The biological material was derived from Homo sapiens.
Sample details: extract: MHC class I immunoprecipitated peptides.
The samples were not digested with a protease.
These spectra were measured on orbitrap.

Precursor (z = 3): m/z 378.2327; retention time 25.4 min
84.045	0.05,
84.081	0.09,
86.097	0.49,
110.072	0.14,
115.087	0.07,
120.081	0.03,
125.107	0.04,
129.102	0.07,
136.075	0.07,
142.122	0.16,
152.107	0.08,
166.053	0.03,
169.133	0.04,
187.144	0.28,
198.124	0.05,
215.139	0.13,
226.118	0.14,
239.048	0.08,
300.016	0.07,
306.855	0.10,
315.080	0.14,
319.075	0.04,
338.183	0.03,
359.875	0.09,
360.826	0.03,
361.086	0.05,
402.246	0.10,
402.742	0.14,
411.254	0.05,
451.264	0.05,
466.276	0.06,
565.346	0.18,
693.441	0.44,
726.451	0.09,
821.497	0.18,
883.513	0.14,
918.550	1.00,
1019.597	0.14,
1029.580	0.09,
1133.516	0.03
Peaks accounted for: y2 (338.183); y3 (466.276); y4 (565.346); y5 (693.441); y6 (821.497); y6++ (411.254); y7 (918.550); y7+++ (306.855); y8 (1019.597); b2 (215.139); y6-NH3++ (402.742); y7-NH3++ (451.264); a2 (187.144); int(PQ-CO) (198.124); int(PQ) (226.118); immonium Q-NH3 (84.045); immonium K-NH3 (84.081); immonium L/I (86.097); immonium Y (136.075)
Candidate sequences:
- LTPQKVKRY: near certain
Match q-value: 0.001
Protein's organism: Homo sapiens
Residues the ladder does not order: R8-Y9